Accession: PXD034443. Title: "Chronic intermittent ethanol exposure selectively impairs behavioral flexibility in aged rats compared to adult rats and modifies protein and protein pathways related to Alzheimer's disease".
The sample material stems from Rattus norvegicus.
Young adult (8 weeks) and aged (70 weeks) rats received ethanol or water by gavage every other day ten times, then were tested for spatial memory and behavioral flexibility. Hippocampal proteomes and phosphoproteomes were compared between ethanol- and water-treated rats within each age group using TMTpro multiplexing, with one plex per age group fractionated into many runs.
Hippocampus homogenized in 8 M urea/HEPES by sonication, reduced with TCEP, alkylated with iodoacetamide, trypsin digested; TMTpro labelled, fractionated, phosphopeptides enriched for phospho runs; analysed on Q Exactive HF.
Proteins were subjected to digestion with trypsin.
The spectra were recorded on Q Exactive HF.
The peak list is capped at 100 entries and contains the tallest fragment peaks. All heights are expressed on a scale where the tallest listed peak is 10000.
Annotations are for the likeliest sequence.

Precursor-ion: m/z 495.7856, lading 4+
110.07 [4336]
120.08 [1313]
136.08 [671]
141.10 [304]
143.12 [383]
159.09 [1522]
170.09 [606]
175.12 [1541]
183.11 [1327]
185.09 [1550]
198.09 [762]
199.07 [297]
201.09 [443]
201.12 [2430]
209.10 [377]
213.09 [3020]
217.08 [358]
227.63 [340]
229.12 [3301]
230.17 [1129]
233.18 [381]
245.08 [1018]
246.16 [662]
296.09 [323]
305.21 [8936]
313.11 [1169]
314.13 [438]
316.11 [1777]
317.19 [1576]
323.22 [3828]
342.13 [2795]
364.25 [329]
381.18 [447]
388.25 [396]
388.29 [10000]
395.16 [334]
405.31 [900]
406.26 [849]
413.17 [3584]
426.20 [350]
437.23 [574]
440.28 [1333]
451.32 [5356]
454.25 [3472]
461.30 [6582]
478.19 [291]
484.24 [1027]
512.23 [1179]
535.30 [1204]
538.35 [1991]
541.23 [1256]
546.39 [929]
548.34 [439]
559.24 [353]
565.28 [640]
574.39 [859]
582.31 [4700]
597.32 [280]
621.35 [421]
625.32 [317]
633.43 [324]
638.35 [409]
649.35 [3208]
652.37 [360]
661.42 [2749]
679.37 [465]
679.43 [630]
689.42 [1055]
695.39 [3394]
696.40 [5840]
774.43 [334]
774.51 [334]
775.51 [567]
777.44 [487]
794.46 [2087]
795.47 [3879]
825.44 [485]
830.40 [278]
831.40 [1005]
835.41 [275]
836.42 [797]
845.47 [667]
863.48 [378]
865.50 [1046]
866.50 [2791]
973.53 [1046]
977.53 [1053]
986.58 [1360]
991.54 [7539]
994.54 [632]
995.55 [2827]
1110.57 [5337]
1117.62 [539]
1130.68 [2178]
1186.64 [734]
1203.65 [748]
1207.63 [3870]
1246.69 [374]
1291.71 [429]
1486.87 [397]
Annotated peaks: y1 (175.12) | y2 (246.16) | y3 (317.19) | y4 (454.25) | y4++ (227.63) | y5 (582.31) | y6 (695.39) | y7 (794.46) | y8 (865.50) | y9 (994.54) | b2 (229.12) | b4 (774.51) | b6 (986.58) | y4-NH3 (437.23) | y5-NH3 (565.28) | y7-NH3 (777.44) | a2 (201.12) | int(DEA) (316.11) | int(PDE) (342.13) | int(PDEA) (413.17) | int(PDEAV) (512.23) | int(PDEAVL) (625.32) | int(DIK[TMTpro]) (661.42) | int(K[TMTpro]PDE) (774.43) | immonium H (110.07) | cleaved tag (305.21)
Best candidate: LDIK[TMTpro]PDEAVLQHAAR (0.99)
Formula: C81[13C]7H147N23[15N]2O26; Theoretical neutral mass: 1979.1125 Da; Error: +0.4 ppm; Bond coverage: 11 of 14; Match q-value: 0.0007; Neutral mass: 1979.113 Da; Order not shown by the fragments: L1-D2, I3-K4, P5-D6